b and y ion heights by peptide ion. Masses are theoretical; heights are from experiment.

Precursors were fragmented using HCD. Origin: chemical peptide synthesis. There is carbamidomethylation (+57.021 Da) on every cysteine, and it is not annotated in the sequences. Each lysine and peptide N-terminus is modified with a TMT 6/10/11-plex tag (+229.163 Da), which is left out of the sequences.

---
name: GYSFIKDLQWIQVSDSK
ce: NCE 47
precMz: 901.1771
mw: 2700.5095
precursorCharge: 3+
mz: [287.192,376.276,450.255,463.308,537.287,577.852,578.335,635.366,665.367,684.355,691.908,755.937,764.435,797.440,892.494,905.519,1269.724]
intensity: [300,410,260,839,440,100,190,999,250,480,210,330,120,200,100,30,60]
ion: ["b1","y1","b2","y2","b3","b6(2+)","y3","b7(2+)","y4","b4","b8(2+)","b9(2+)","y5","b5","y6","b11(2+)","b7"]

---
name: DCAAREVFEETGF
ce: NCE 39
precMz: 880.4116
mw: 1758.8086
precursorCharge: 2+
mz: [166.086,223.108,324.155,345.197,466.727,505.228,516.261,576.265,589.795,647.302,654.316,718.838,729.309,769.361,797.872,803.403,932.446,1031.514,1113.521,1178.583,1184.558,1255.595,1307.625,1415.626,1436.668]
intensity: [876,587,268,999,474,391,227,639,278,546,731,463,21,113,93,72,82,31,21,21,41,62,72,268,62]
ion: ["y1","y2","y3","b1","b6(2+)","b2","b7(2+)","b3","b8(2+)","b4","b9(2+)","b10(2+)","y6","b11(2+)","b12(2+)","b5","b6","b7","y9","b8","y10","y11","b9","y12","b10"]

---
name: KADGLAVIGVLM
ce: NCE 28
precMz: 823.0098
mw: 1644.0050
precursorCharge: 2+
mz: [263.142,507.821,532.316,557.355,613.897,642.408,691.942,748.484,773.492,1014.635,1113.703,1226.787,1283.809,1382.877]
intensity: [70,60,30,230,330,619,999,500,50,20,60,30,20,20]
ion: ["y2","b6(2+)","y5","b7(2+)","b8(2+)","b9(2+)","b10(2+)","b11(2+)","b3","b6","b7","b8","b9","b10"]

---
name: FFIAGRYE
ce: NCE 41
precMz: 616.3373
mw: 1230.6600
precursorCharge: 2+
mz: [148.060,311.124,377.239,461.279,467.225,524.307,542.811,595.283,637.391,708.428,765.450,855.436]
intensity: [90,250,589,170,60,999,170,190,749,310,240,460]
ion: ["y1","y2","b1","b6(2+)","y3","b2","b7(2+)","y5","b3","b4","b5","y7"]

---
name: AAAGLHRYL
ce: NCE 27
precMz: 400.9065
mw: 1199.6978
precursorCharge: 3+
mz: [132.102,294.666,295.165,301.207,351.208,372.244,375.727,379.719,415.238,443.282,450.756,451.266,453.777,500.303,535.309,588.325,613.387,701.409,758.431,829.468]
intensity: [30,999,340,90,150,350,50,130,30,230,30,280,150,899,30,519,170,30,60,10]
ion: ["y1","y4(2+)","y2","b1","y5(2+)","b2","b6(2+)","y6(2+)","y7(2+)","b3","y8(2+)","y3","b7(2+)","b4","b8(2+)","y4","b5","y5","y6","y7"]

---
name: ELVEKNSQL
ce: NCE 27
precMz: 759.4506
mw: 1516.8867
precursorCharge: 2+
mz: [359.213,472.297,529.337,571.365,586.358,629.874,693.903,700.408,818.493,947.536,1046.604,1159.688]
intensity: [420,260,290,280,210,270,999,210,200,150,150,170]
ion: ["b1","b2","b5(2+)","b3","b6(2+)","b7(2+)","b8(2+)","b4","y5","y6","y7","y8"]

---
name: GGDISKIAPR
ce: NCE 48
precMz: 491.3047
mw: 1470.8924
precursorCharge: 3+
mz: [175.119,272.172,287.192,343.209,344.213,450.795,456.293,459.240,507.337,508.811,565.353,572.324,659.356]
intensity: [420,250,60,160,110,30,120,999,60,360,60,170,160]
ion: ["y1","y2","b1","y3","b2","y6(2+)","y4","b3","y7(2+)","b6(2+)","b7(2+)","b4","b5"]

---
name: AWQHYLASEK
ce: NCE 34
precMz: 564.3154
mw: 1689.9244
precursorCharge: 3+
mz: [301.207,376.276,376.706,458.237,487.287,505.318,514.779,538.801,550.298,592.350,593.814,615.345,663.387,752.404,776.472,915.467,939.535]
intensity: [40,170,999,460,90,120,150,20,70,380,20,689,639,240,450,20,140]
ion: ["b1","y1","b4(2+)","b5(2+)","b2","y2","b6(2+)","y7(2+)","b7(2+)","y3","b8(2+)","b3","y4","b4","y5","b5","y6"]

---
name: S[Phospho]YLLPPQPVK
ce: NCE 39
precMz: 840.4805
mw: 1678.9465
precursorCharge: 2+
mz: [376.276,397.169,399.258,447.784,475.344,560.232,572.397,642.400,673.316,700.456,786.400,797.508,894.561,1007.645]
intensity: [490,200,10,120,60,50,999,10,220,70,100,250,539,30]
ion: ["y1","b1","y5(2+)","y6(2+)","y2","b2","y3","y9(2+)","b3","y4","b4","y5","y6","y7"]